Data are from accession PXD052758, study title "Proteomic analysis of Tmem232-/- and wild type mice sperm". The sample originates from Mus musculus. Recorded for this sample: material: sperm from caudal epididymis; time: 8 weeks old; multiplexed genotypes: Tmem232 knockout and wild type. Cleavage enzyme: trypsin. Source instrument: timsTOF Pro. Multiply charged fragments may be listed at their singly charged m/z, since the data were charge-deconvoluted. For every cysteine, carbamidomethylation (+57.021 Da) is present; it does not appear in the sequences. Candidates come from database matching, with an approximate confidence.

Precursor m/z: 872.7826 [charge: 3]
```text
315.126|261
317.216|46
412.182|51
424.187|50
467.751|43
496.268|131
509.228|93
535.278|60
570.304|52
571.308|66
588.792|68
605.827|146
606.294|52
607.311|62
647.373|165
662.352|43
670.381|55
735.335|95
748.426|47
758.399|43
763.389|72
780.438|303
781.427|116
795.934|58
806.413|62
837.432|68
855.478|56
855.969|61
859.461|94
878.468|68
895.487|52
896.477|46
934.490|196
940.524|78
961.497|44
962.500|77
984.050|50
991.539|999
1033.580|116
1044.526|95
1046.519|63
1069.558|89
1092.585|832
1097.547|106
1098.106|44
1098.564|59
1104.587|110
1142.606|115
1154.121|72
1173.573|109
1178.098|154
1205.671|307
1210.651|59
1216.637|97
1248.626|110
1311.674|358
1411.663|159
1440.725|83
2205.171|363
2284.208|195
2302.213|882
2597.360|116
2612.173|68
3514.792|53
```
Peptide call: NAEPPPELLTEGYITPNPIFFTR
Confidence: very strong
Elemental formula: C122H182N28O36; Cleavages seen: 12 of 22; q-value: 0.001; Taxon: Mus musculus; Peptide ends: one end was not made by the enzyme
Peak annotations:
```text
315.126|261 "b3"
317.216|46 "?"
412.182|51 "b4"
424.187|50 "?"
467.751|43 "?"
496.268|131 "y8(2+)"
509.228|93 "b5"
535.278|60 "?"
570.304|52 "y4"
571.308|66 "?"
588.792|68 "?"
605.827|146 "?"
606.294|52 "b6"
607.311|62 "?"
647.373|165 "internal PPPELL"
662.352|43 "?"
670.381|55 "?"
735.335|95 "b7"
748.426|47 "?"
758.399|43 "?"
763.389|72 "?"
780.438|303 "y6"
781.427|116 "?"
795.934|58 "?"
806.413|62 "?"
837.432|68 "?"
855.478|56 "?"
855.969|61 "?"
859.461|94 "?"
878.468|68 "?"
895.487|52 "?"
896.477|46 "?"
934.490|196 "?"
940.524|78 "?"
961.497|44 "b9"
962.500|77 "?"
984.050|50 "?"
991.539|999 "y8"
1033.580|116 "?"
1044.526|95 "b10-H2O"
1046.519|63 "?"
1069.558|89 "?"
1092.585|832 "y9"
1097.547|106 "?"
1098.106|44 "?"
1098.564|59 "?"
1104.587|110 "?"
1142.606|115 "y20-H2O(2+)"
1154.121|72 "?"
1173.573|109 "b11-H2O"
1178.098|154 "?"
1205.671|307 "y10"
1210.651|59 "?"
1216.637|97 "?"
1248.626|110 "b12"
1311.674|358 "?"
1411.663|159 "b13"
1440.725|83 "?"
2205.171|363 "y19"
2284.208|195 "y20-H2O"
2302.213|882 "y20"
2597.360|116 "?"
2612.173|68 "?"
3514.792|53 "?"
```